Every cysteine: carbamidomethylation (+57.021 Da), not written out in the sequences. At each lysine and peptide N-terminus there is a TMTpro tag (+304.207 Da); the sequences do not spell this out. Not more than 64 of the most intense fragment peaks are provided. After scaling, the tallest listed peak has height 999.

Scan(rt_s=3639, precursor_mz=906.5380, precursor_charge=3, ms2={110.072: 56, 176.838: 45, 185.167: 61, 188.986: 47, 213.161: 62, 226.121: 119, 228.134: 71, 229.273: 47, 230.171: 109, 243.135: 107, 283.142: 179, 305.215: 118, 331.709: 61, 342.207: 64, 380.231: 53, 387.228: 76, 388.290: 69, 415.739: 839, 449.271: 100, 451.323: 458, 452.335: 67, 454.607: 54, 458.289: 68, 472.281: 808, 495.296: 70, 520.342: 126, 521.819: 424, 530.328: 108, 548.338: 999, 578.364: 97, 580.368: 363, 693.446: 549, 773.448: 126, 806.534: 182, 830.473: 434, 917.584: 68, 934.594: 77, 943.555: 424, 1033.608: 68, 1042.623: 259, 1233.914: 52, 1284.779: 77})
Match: GSVPQGLVLEIGETVQILEK 99%
Backbone bonds with an ion: 11 of 19 | Source protein: Dedicator of cytokinesis protein 3 (Dock3, Q8CIQ7) | Location: 19-38 | Residues whose order the peaks leave open: G1-S2, P4-Q5, L9-V15
Assignments: 451.323 = y1+; 580.368 = y2+; 693.446 = y3+; 806.534 = y4+; 934.594 = y5+; 449.271 = b2+; 548.338 = b3+; 773.448 = b5+; 830.473 = b6+; 943.555 = b7+; 1042.623 = b8+; 530.328 = b3-H2O+; 520.342 = a3+; 185.167 = internal-LV-CO; 213.161 = internal-LV; 226.121 = internal-PQ; 228.134 = internal-VQ; 243.135 = internal-LE; 283.142 = internal-PQG; 495.296 = internal-PQGLV; 305.215 = cleaved tag

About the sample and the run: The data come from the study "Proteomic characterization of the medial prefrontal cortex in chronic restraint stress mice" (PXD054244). The specimen is from Mus musculus. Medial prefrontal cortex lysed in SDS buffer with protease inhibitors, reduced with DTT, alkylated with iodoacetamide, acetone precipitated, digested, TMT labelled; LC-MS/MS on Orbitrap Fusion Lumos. Sample conditions: material: medial prefrontal cortex. Protein cleavage by trypsin. Spectra from Orbitrap Fusion Lumos.